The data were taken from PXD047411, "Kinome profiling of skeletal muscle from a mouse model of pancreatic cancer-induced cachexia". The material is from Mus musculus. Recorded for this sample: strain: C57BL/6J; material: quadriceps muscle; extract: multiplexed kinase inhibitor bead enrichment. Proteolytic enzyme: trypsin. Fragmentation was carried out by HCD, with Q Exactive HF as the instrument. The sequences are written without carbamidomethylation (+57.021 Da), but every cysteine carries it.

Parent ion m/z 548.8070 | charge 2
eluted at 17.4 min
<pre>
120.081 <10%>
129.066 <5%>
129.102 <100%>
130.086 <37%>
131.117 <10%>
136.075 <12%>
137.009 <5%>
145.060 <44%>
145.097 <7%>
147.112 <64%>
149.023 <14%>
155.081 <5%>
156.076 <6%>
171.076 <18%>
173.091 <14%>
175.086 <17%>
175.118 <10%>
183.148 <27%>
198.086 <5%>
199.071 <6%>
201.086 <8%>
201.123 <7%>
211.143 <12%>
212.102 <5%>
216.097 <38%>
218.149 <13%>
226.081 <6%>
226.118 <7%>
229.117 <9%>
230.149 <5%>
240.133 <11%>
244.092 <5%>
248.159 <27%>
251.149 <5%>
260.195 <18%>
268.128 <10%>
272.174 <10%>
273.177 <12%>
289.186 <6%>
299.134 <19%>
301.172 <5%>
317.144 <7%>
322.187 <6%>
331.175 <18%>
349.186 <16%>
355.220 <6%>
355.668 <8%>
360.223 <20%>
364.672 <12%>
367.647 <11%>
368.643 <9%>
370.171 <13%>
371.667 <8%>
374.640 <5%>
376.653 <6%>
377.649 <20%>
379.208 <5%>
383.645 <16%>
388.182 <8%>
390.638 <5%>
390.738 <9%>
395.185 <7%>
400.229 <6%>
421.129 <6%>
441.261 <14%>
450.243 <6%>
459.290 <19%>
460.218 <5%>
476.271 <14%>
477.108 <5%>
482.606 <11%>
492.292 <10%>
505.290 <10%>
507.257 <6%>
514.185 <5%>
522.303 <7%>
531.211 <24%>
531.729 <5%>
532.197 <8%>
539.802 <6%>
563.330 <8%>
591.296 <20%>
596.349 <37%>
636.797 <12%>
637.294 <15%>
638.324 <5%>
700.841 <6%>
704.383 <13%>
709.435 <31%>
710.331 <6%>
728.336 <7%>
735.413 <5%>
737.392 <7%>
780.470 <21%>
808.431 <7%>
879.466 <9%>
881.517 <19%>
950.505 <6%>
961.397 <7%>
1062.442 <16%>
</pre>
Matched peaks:
  129.102 y1-H2O
  130.086 y1-NH3
  145.060 b2
  147.112 y1
  198.086 b3-H2O
  201.123 y2-NH3
  216.097 b3
  218.149 y2
  289.186 y3
  299.134 b4-H2O
  317.144 b4
  322.187 int(ALH)
  355.220 y7²⁺
  360.223 y4
  370.171 b5-H2O
  379.208 int(HVAA)
  388.182 b5
  390.738 y8²⁺
  441.261 y9²⁺
  459.290 y5
  505.290 y11²⁺
  539.802 precursor-H2O²⁺
  596.349 y6
  638.324 b7
  709.435 y7
  737.392 b8
  780.470 y8
  808.431 b9
  879.466 b10
  881.517 y9
  950.505 b11
Peptide candidates:
  SGATALHVAAAK: 0.99
Modified residues: none; Formula: C47H81N15O15; Error: -3.8 ppm; Backbone bonds with an ion: 11 of 11; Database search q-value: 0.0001; From protein: Protein phosphatase 1 regulatory subunit 12B (Ppp1r12b, Q8BG95); Order taken from the database: none